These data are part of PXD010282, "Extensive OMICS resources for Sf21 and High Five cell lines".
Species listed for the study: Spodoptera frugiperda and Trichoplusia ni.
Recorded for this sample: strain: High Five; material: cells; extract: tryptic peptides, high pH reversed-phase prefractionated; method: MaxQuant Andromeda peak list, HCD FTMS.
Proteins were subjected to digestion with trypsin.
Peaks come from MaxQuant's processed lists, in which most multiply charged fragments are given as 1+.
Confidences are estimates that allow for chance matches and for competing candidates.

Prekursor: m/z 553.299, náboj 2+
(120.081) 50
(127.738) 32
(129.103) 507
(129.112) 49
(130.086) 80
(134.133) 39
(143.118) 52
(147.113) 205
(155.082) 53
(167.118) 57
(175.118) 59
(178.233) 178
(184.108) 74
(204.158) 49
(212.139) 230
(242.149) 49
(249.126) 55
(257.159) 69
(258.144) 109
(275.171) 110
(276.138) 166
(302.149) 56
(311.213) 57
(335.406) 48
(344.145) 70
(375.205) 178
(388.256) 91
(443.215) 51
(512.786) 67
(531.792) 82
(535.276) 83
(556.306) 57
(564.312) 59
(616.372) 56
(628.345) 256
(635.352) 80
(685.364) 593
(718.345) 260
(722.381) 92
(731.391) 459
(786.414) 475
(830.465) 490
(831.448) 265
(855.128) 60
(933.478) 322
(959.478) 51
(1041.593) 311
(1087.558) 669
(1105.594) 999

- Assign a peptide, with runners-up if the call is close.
  M[+15.9949]KVDLDIQK - 0.99

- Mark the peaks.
  y1-H2O 129.103, y1-NH3 130.086, y1 147.113, b2-CH4SO 212.139, y2-H2O 257.159, y2-NH3 258.144, y2 275.171, b2 276.138, int(DLD) 344.145, b3 375.205, y3 388.256, int(VDLD) 443.215, y5 616.372, b6 718.345, y6 731.391, y7 830.465, b8 959.478, parent 1105.594

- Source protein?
  Protein claret segregational-like (LOC113506225, A0A7E5WVL1, Trichoplusia ni), residues 173 to 181.

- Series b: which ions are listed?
  b2, b3, b6 and b8.

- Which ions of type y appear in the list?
  y1, y2, y3, y5, y6 and y7.